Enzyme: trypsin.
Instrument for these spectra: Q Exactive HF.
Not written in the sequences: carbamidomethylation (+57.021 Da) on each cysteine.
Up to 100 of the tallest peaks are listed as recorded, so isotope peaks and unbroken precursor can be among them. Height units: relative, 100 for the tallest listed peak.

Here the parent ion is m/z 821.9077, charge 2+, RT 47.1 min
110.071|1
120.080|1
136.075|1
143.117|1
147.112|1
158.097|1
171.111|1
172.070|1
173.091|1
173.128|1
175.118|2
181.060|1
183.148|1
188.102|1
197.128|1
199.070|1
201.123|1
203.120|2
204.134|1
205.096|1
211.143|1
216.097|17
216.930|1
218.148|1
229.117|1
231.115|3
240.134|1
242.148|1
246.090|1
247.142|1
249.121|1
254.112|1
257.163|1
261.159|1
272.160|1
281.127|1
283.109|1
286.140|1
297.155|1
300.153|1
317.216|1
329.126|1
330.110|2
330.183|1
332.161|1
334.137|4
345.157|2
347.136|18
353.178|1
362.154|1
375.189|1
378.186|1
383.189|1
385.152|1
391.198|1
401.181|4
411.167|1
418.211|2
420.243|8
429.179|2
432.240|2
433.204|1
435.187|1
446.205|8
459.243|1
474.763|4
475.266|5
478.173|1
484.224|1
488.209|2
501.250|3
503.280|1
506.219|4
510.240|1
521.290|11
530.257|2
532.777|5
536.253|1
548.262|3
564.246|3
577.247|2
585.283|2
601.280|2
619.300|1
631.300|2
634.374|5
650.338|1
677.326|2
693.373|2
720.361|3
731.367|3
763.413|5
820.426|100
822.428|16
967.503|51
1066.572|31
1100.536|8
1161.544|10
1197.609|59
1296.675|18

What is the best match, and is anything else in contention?
TNMVMVFGEITTTAK
Conf.: 99%

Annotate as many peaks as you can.
120.080: imm(F) | 147.112: y1 | 173.091: internal TA | 188.102: a2 | 199.070: b2-NH3 | 201.123: y2-NH3 | 203.120: internal MV-CO | 205.096: internal FG | 216.097: b2 | 218.148: y2 | 231.115: internal MV | 246.090: internal NM | 247.142: internal VF | 300.153: internal GEI | 329.126: b3-H2O | 330.110: b3-NH3 | 330.183: internal VMV | 334.137: internal FGE | 345.157: internal NMV | 347.136: b3 | 362.154: internal MVM | 418.211: a4 | 420.243: y4 | 429.179: b4-NH3 | 433.204: internal VFGE | 446.205: b4 | 503.280: y5-H2O | 521.290: y5 | 577.247: b5 | 634.374: y6 | 763.413: y7 | 967.503: y9 | 1066.572: y10 | 1197.609: y11 | 1296.675: y12

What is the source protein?
S-adenosylmethionine synthase (PPAR00522_LOCUS7771, A0A7S0YBR9, Polytomella parva), residues 51 to 65.

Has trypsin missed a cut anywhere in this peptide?
None present.

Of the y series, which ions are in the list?
y1, y2, y4, y5, y6, y7, y9, y10, y11 and y12.

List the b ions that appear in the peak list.
b2, b3, b4 and b5.